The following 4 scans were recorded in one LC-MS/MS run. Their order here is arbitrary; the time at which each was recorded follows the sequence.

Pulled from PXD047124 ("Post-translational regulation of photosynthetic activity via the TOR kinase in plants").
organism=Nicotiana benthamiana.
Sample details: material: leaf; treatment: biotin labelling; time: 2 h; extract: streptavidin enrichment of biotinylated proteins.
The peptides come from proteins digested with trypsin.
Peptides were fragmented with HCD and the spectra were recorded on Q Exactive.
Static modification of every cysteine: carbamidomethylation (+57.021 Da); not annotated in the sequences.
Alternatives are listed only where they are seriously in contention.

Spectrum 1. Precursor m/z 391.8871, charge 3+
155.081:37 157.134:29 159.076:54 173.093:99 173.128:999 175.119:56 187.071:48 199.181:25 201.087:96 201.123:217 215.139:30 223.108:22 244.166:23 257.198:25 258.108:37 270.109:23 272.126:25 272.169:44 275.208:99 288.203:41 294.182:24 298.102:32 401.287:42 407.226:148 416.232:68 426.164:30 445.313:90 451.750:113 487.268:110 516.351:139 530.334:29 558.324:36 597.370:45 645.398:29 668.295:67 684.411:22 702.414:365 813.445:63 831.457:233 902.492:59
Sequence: SLAAEGEAGIKK (99%)
Annotation: internal EG-CO (159.076); internal AE-CO (173.093); a2 (173.128); internal EG (187.071); internal AE (201.087); b2 (201.123); a3 (244.166); y2-H2O (257.198); internal AEG (258.108); internal AAE (272.126); y2 (275.208); y8-H2O^2 (407.226); y8^2 (416.232); y4 (445.313); y9^2 (451.750); y10^2 (487.268); y5 (516.351); y6 (645.398); y7 (702.414); y8-H2O (813.445); y8 (831.457); y9 (902.492)
Recorded at 14.2 min

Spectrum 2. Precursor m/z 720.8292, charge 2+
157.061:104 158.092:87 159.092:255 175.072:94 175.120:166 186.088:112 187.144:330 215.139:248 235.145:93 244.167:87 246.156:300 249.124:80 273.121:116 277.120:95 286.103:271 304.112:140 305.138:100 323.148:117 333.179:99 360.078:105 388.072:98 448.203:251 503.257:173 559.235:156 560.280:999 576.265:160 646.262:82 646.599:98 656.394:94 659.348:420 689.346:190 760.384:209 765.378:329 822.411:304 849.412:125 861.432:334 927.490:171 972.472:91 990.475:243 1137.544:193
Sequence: SSEFETAIQN(deam)GEK (99%)
Annotation: b2-H2O (157.061); b2 (175.072); internal EF-CO (249.124); internal EF (277.120); b3-H2O (286.103); b3 (304.112); y3 (333.179); y4 (448.203); y5-NH3 (559.235); y5 (576.265); y6 (689.346); y7 (760.384); y8 (861.432); y9-H2O (972.472); y9 (990.475); y10 (1137.544)
Recorded at 20.5 min

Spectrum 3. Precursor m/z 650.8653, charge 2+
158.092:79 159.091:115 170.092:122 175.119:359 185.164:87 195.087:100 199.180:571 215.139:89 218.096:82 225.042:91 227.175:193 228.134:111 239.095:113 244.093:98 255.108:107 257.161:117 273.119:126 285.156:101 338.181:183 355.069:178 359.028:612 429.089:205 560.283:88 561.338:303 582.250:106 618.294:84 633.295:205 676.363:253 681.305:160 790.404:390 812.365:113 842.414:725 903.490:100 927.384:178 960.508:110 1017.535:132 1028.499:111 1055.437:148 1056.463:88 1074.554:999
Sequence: LLGGGLNN(deam)SSIVR (98%)
Annotation: y1-NH3 (158.092); y1 (175.119); a2 (199.180); b2 (227.175); internal LN (228.134); y2-NH3 (257.161); internal GLN (285.156); y5 (561.338); y6 (676.363); y7 (790.404); y8 (903.490); y9 (960.508); y10 (1017.535); y11 (1074.554)
Recorded at 27.8 min

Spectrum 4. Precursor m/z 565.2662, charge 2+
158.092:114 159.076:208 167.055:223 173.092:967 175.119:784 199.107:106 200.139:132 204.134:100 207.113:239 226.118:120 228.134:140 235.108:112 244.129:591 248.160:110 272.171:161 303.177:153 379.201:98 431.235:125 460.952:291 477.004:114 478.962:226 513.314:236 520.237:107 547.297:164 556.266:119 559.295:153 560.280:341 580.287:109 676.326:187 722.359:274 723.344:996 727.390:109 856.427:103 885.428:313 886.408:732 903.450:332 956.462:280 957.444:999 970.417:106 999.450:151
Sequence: TAAYYQ(deam)QGAR (95%)
Annotation: y1-NH3 (158.092); b2 (173.092); y1 (175.119); internal AY-CO (207.113); b3-H2O (226.118); internal AY (235.108); b3 (244.129); y3 (303.177); y4 (431.235); prec-H2O^2 (556.266); y5 (560.280); y6 (723.344); y7 (886.408); y8 (957.444)
Recorded at 13.4 min